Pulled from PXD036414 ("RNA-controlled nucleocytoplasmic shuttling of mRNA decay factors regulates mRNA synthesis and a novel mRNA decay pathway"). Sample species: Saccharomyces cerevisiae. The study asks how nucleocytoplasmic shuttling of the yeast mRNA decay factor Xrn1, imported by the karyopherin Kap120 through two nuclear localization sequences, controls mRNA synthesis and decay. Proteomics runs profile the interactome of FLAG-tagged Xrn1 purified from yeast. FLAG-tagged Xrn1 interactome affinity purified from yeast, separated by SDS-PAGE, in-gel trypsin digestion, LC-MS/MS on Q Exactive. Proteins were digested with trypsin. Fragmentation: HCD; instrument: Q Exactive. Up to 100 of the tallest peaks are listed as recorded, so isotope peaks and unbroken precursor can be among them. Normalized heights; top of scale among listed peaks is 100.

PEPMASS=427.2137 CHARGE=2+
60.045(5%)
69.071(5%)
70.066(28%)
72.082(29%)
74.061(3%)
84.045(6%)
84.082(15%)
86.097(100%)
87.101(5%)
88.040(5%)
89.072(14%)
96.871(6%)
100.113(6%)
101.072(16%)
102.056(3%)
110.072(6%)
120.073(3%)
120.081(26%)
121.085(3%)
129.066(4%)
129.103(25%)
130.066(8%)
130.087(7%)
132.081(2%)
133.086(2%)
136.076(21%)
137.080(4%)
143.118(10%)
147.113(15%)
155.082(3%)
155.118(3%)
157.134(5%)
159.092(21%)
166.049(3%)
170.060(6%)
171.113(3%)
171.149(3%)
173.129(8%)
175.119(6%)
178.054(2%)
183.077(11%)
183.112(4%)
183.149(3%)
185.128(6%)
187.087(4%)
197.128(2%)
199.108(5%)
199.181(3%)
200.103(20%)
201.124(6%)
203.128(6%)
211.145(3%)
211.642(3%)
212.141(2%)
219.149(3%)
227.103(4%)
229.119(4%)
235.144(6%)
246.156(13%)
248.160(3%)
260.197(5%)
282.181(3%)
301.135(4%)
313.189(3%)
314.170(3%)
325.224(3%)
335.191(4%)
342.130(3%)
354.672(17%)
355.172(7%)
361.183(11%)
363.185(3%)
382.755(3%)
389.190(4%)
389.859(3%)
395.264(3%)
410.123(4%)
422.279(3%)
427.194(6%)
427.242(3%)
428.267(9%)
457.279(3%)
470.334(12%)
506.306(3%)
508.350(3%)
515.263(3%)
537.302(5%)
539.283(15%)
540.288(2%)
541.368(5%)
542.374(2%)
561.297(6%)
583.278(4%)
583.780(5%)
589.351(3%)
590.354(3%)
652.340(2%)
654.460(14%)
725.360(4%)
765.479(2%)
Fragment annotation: [(60.045, "Imm-S"), (74.061, "Imm-T"), (84.082, "Imm-K-NH3"), (101.072, "a2"), (120.081, "Imm-F"), (121.085, "Imm-F isotope"), (129.066, "b2"), (129.103, "y1-H2O"), (130.087, "y1-NH3"), (147.113, "y1"), (159.092, "Imm-W"), (248.160, "y2"), (335.191, "y3"), (354.672, "y6-NH3 2+"), (355.172, "y6-NH3 2+ isotope"), (363.185, "y6 2+"), (539.283, "y5"), (540.288, "y5 isotope"), (725.360, "y6")]
Best match: GAWGFSTK 99%
Calculated monoisotopic mass: 852.4130 Da; Cleavages seen: 5 of 7; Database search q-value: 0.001; From protein: Lanosterol synthase ERG7 (ERG7, P38604); Protein positions: 441-448; Taxon: Saccharomyces cerevisiae